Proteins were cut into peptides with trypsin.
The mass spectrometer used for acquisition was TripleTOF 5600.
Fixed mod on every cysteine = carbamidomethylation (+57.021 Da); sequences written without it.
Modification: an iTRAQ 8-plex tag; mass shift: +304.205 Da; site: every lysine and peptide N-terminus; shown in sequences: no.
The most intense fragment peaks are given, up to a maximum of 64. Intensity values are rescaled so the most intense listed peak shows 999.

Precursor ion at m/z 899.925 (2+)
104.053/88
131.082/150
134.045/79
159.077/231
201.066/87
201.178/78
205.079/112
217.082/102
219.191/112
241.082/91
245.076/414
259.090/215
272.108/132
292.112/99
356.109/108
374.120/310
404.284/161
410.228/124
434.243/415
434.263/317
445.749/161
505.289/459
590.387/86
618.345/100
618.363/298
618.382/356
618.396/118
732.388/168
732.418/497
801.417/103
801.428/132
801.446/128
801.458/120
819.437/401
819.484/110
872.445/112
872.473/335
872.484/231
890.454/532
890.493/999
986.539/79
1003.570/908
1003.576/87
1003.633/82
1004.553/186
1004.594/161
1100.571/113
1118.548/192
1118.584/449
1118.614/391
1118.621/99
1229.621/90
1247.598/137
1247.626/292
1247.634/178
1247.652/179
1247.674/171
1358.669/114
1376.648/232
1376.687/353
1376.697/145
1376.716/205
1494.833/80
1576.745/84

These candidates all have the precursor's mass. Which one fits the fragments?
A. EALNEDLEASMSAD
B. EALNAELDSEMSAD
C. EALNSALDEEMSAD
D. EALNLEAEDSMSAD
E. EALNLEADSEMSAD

C (EALNSALDEEMSAD). Matched b and y fragment ions: 8 for A, 9 for B, 13 for C, 8 for D and 9 for E.

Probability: 0.99
Marked peaks: 104.053 is imm(M) | 131.082 is SA-CO internal | 134.045 is y1 | 159.077 is SA internal | 205.079 is y2 | 217.082 is DE-CO internal | 241.082 is EE-H2O internal | 245.076 is DE internal | 259.090 is EE internal | 292.112 is y3 | 356.109 is DEE-H2O internal | 374.120 is DEE internal | 434.263 is b1 | 505.289 is b2 | 590.387 is a3 | 618.382 is b3 | 732.418 is b4 | 801.446 is b5-H2O | 819.437 is b5 | 872.473 is b6-H2O | 890.493 is b6 | 986.539 is b7-NH3 | 1003.570 is b7 | 1100.571 is b8-H2O | 1118.614 is b8 | 1229.621 is b9-H2O | 1247.634 is b9 | 1358.669 is b10-H2O | 1376.687 is b10 | 1576.745 is b12-H2O